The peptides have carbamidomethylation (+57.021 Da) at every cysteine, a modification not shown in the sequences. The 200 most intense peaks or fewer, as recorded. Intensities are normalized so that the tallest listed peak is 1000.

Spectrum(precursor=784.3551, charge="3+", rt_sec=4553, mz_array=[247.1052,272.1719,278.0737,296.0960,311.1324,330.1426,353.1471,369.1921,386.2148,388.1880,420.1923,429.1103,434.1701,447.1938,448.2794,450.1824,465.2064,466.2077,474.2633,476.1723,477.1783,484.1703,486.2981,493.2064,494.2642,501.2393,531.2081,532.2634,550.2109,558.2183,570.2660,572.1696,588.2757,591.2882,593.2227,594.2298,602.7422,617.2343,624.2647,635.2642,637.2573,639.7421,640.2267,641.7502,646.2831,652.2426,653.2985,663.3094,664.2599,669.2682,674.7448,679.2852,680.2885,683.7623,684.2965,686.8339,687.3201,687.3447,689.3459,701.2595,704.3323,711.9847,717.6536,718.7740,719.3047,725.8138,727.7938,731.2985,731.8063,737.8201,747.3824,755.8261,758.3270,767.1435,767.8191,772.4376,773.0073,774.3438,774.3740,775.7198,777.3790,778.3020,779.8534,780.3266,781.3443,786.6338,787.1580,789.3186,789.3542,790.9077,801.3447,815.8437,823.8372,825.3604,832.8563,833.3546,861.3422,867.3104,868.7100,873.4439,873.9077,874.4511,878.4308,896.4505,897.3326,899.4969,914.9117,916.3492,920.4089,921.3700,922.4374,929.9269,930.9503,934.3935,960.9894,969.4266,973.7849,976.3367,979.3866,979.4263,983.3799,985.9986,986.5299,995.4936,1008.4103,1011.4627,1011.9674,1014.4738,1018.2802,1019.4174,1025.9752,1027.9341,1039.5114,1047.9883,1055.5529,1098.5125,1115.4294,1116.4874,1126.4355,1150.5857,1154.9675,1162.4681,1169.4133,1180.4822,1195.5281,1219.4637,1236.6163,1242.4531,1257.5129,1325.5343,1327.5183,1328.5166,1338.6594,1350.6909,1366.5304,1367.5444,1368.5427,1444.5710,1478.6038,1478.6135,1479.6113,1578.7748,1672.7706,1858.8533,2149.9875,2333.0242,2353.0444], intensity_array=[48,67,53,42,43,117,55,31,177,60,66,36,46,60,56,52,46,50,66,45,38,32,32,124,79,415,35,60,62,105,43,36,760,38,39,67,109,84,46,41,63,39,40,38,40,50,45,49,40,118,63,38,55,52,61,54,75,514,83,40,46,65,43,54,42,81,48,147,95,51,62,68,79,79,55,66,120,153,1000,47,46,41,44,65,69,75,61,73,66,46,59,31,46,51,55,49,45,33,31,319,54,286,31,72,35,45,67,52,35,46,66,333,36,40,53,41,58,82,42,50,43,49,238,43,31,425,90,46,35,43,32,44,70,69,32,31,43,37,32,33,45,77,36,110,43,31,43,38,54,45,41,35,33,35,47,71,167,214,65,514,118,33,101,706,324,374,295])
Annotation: -
Assignment: unassigned
Neutral mass: 2350.043 Da

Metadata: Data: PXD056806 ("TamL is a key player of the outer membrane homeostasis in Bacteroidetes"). The biological source of the sample is Flavobacterium johnsoniae. The digesting enzyme was trypsin. Spectra were acquired on timsTOF Pro.